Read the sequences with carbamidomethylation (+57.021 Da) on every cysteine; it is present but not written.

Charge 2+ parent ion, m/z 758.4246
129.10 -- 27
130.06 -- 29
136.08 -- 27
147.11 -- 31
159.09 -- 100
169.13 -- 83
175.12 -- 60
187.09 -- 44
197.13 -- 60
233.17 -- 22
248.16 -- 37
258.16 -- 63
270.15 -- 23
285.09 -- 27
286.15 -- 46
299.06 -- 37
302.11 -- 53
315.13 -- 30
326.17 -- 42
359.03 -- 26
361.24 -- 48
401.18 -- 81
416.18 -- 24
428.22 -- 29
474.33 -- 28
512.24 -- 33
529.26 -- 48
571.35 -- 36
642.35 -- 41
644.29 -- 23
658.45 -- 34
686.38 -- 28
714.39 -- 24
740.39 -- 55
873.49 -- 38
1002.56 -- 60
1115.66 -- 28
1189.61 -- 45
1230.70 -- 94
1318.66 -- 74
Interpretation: VWDLTNEALILTK
Probability: 0.99
Modified residues: none
Elemental formula: C70H114N16O21
Monoisotopic mass: 1514.8344 Da
Share of listed intensity explained: 39%
From protein: Autophagy-related protein 16 domain-containing protein (g.23178, A0A1B6H368)
Peak annotations: 147.11 y1 | 159.09 immonium W | 248.16 y2 | 258.16 a2 | 286.15 b2 | 315.13 internal NEA | 361.24 y3 | 401.18 b3 | 416.18 internal TNEA | 428.22 internal NEAL | 474.33 y4 | 658.45 y6 | 1115.66 y10 | 1230.70 y11

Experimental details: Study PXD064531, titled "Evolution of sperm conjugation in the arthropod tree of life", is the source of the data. Sample conditions: organism: Cuerna striata; material: spermatostyles (pooled from several males); extract: SDS-PAGE gel slice, in-gel tryptic digest; fraction: gel slice 3. The proteins were cleaved with trypsin. The spectra were recorded on Orbitrap Fusion Lumos.